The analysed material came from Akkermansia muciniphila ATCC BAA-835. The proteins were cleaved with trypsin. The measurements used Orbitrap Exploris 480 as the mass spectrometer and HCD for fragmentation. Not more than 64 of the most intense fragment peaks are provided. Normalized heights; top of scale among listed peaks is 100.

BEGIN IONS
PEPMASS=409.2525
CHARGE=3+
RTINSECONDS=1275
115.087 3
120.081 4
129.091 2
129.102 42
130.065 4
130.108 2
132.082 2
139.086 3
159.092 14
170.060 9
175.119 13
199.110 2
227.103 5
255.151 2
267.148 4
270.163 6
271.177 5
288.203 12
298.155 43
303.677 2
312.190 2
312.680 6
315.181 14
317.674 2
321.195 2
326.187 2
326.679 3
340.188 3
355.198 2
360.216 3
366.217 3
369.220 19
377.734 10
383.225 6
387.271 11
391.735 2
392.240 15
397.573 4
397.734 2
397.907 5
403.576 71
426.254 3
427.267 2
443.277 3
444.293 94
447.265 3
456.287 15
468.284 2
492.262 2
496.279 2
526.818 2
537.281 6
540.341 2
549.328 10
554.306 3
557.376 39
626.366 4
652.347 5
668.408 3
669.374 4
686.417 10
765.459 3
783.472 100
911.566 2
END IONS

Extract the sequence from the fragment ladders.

Taking the precursor at m/z 409.2525 with its charge of 3+, we get a neutral mass of 1224.736 Da.

y ladder as read from the C-terminus, with water plus a proton (19.018) as the base:
y1 175.119: +156.101 = R
y2 288.203: +113.084 = L/I
y3 387.271: +99.068 = V
y4 444.293: +57.022 = G
y5 557.376: +113.083 = L/I
y6 686.417: +129.041 = E
y7 783.472: +97.055 = P
y8 911.566: +128.094 = K
How far from the last y ion to MH+? 314.18 = a gap consistent with K + W

b series | from N-terminus | start H+ (1.007):
b2 315.181: +314.174 = a gap consistent with K + W
b3 443.277: +128.096 = K
b5 669.374: +226.097 = a gap consistent with E + P

Reading, N- to C-terminus: (314.174 Da)KPELGVLR (unresolved stretches are given as masses). Any L could be I.

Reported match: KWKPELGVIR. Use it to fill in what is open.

KW accounts for the 314.174 gap (calc. 314.174).
Its calculated mass is 1224.734 Da, and the precursor gives 1224.736.

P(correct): 99%
Interpreted peaks: y1 = 175.12 | y2 = 288.20 | y3 = 387.27 | y4 = 444.29 | y5 = 557.38 | y6 = 686.42 | y7 = 783.47 | y7²⁺ = 392.24 | y8 = 911.57 | y8²⁺ = 456.29 | y9²⁺ = 549.33 | b2 = 315.18 | b3 = 443.28 | b5 = 669.37 | b6²⁺ = 391.74 | y2-NH3 = 271.18 | y4-NH3 = 427.27 | y6-H2O = 668.41 | y7-H2O = 765.46 | b2-NH3 = 298.16 | b3-NH3 = 426.25 | b5-NH3 = 652.35 | b5-H2O²⁺ = 326.19 | b5-NH3²⁺ = 326.68 | p-NH3³⁺ = 403.58 | internal-PE = 227.10 | internal-PEL = 340.19 | internal-KPE = 355.20 | internal-KPEL = 468.28 | internal-PELGV = 496.28 | immonium W = 159.09